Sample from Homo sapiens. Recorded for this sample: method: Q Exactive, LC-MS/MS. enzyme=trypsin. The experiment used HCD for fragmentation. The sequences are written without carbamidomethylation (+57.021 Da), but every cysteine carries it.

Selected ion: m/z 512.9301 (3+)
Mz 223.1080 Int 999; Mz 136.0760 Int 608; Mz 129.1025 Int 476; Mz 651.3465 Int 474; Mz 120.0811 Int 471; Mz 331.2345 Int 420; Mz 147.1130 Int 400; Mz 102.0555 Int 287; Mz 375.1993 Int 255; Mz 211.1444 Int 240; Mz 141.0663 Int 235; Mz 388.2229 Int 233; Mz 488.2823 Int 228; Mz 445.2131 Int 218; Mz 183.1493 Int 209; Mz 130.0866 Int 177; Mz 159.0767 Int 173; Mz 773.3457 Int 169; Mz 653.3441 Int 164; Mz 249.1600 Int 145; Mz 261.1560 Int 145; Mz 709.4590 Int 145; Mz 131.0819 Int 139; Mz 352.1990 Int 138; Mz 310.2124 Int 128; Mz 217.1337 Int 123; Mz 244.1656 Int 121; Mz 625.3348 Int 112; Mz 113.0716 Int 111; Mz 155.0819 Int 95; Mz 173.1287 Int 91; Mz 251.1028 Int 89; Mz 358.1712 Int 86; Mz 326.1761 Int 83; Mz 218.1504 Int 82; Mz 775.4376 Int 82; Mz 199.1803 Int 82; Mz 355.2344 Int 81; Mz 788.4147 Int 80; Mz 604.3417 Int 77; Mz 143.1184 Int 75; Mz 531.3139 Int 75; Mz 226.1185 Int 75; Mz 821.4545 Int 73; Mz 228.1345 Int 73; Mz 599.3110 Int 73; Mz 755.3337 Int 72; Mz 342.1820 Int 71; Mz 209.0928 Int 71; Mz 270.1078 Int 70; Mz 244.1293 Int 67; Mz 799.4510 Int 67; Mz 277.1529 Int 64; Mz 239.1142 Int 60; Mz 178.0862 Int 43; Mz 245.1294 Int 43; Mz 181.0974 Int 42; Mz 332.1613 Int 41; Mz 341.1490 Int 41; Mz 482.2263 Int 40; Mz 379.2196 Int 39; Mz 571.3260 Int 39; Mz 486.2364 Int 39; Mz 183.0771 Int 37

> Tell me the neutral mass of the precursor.
Applying (m/z − 1.00728) × 3 yields 1535.768 Da.

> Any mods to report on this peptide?
No, there is none to report.

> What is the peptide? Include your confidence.
GTEPPFSGIYLNNK
Assignment confidence: very high

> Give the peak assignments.
102.0555: imm. E
120.0811: imm. F
129.1025: y(1)-H2O
130.0866: y(1)-NH3
131.0819: y(2)^2
136.0760: imm. Y
141.0663: b(2)-H2O
147.1130: y(1)
159.0767: b(2)
217.1337: int. PF-CO
228.1345: int. LN
244.1293: y(2)-NH3
245.1294: int. PF
249.1600: int. IY-CO
261.1560: y(2)
270.1078: b(3)-H2O
277.1529: int. IY
326.1761: y(5)^2
332.1613: int. PFS
342.1820: int. PPF
358.1712: y(3)-NH3
375.1993: y(3)
482.2263: b(5)
486.2364: int. PPFSG
488.2823: y(4)
625.3348: y(11)^2
651.3465: y(5)
755.3337: b(8)-H2O
773.3457: b(8)
821.4545: y(7)

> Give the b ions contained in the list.
b2, b5 and b8.

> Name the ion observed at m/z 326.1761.
m/z 326.1761 is y(5)^2: the last 5 residues (YLNNK), charge 2+.